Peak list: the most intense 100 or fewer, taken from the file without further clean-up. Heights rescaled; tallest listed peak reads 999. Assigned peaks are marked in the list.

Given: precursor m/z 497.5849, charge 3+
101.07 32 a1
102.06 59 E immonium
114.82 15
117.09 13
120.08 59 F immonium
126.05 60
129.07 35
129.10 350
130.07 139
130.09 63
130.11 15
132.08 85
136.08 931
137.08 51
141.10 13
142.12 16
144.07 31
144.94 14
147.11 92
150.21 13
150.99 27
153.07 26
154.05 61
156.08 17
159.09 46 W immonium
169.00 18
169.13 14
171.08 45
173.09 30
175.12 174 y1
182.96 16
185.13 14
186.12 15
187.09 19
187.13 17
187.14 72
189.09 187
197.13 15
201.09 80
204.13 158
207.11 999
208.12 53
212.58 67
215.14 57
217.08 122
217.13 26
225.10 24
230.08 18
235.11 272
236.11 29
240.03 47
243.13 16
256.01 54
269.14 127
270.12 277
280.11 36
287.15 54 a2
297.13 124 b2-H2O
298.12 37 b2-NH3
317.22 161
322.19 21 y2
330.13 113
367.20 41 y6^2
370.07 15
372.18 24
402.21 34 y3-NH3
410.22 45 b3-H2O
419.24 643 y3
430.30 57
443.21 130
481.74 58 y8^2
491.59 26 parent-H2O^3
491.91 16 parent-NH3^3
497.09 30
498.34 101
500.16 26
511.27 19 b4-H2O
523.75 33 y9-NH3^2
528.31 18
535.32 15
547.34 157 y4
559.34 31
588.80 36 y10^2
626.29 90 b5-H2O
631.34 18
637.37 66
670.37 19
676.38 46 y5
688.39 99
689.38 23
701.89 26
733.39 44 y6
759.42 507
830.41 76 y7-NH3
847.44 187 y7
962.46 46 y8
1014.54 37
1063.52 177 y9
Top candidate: QWLTDNGEKPFR
Assignment confidence: 99%
Alternatives: none found
Mods: none
Protein match: Probable dual-specificity RNA methyltransferase RlmN (rlmN, O34617)

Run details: This sample is of Bacillus subtilis subsp. subtilis str. 168 origin. The sample: strain: 168. The protein sample was treated with trypsin for digestion. Tandem mass spectra were obtained on Q Exactive.